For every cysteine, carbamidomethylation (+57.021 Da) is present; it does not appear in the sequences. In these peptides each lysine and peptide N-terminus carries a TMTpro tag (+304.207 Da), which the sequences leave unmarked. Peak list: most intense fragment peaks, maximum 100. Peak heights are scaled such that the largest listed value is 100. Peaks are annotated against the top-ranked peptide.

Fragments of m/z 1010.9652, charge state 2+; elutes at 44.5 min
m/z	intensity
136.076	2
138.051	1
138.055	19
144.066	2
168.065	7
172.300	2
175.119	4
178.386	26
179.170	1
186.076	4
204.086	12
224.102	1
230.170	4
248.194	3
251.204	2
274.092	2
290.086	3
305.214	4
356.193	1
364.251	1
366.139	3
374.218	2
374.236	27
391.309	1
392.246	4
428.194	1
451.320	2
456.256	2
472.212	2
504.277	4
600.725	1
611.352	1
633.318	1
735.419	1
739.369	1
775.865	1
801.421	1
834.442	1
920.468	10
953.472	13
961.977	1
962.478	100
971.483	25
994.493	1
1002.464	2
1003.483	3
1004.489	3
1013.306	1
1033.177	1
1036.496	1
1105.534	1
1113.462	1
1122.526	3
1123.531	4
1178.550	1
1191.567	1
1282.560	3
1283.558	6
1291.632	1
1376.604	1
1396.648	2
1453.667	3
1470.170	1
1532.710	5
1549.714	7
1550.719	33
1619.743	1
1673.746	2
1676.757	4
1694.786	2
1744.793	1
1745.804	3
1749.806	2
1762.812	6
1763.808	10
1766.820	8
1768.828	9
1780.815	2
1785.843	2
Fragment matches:
y1 +R 175.119
y4 +ESL 504.277
y5 +E 633.318
y8 +SSL 920.468
y10 +SD 1122.526
y11 +C 1282.560
y14 +PGL 1549.714
b1 +S[Phospho] 472.212
b4 +PGL 739.369
b5-98 801.421
b7-98 1003.483
parent-98(2+) 961.977
cleaved tag 305.214
b7-98 iso1 1004.489
Plausible peptides:
* S[Phospho]PGLCSDSSLEESLR	90%
Elemental formula: C73[13C]7H135N20[15N]2O34PS; Monoisotopic mass: 2019.9145 Da; Precursor mass error: +0.7 ppm; Matched intensity: 10%; Protein: Zinc finger protein 318 (Znf318, Q99PP2); Location: 167-181; Organism: Mus musculus; Order not shown by the fragments: P2-L4, S6-D7, S8-L10, E12-L14

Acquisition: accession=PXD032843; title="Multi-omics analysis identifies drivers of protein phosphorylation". Sample species: Mus musculus. Experimental condition: strain: Collaborative Cross strains (mixed in multiplex); material: kidney; treatment: fasted 6 hours; extract: Fe-NTA phosphopeptide enrichment; multiplexed samples: male and female mice of 58 Collaborative Cross strains plus pooled reference. enzyme=trypsin. MS/MS fragmentation: HCD.